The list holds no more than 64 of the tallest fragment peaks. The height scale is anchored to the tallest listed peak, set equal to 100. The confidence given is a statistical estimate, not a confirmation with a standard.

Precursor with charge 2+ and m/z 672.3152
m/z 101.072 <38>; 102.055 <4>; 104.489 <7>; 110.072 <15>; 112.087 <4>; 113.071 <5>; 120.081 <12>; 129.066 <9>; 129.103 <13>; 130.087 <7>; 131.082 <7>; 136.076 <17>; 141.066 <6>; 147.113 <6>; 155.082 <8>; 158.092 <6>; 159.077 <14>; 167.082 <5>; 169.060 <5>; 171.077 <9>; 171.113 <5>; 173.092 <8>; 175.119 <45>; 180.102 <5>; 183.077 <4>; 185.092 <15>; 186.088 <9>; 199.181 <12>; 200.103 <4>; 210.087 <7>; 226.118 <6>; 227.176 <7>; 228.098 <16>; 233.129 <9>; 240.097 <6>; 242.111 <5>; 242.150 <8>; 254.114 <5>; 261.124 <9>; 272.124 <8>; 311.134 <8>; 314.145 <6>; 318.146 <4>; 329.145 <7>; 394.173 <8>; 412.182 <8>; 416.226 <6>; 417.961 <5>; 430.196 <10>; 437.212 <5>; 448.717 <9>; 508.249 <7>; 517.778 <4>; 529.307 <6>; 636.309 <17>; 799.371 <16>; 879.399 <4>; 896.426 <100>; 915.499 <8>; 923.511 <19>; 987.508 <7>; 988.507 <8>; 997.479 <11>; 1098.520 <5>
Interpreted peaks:
896.426,y8
175.119,y1
101.072,int(GA-CO)
136.076,imm. Y
636.309,y6
799.371,y7
228.098,b3-H2O
159.077,b2
120.081,imm. F
997.479,y9
430.196,b5-H2O
233.129,int(PY-CO)
261.124,int(PY)
448.717,y8^2
129.066,int(GA)
131.082,a2
329.145,b4-H2O
508.249,y4
158.092,y1-NH3
141.066,b2-H2O
437.212,y3
1098.520,y10
200.103,int(GAA)
318.146,int(PYG)
879.399,y8-NH3
112.087,imm. R-NH3
Best hit: ASSTTPYGAAFDR
Probability: 99%
PTMs: none
Elemental formula: C58H86N16O21
Precursor mass error: +0.4 ppm
Explained intensity: 58%
Protein's organism: Bordetella bronchiseptica
Precursor neutral mass: 1342.616 Da

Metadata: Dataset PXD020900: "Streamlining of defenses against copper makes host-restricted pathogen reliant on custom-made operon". The sample is from Bordetella bronchiseptica. French press lysis; ultracentrifugation into soluble and insoluble fractions; short SDS-PAGE stacking, one gel slice per sample, in-gel trypsin digestion; nanoLC C18 500 mm, 170 min gradient; Q Exactive HCD top-15 DDA. The digestion used trypsin. The data come from Q Exactive.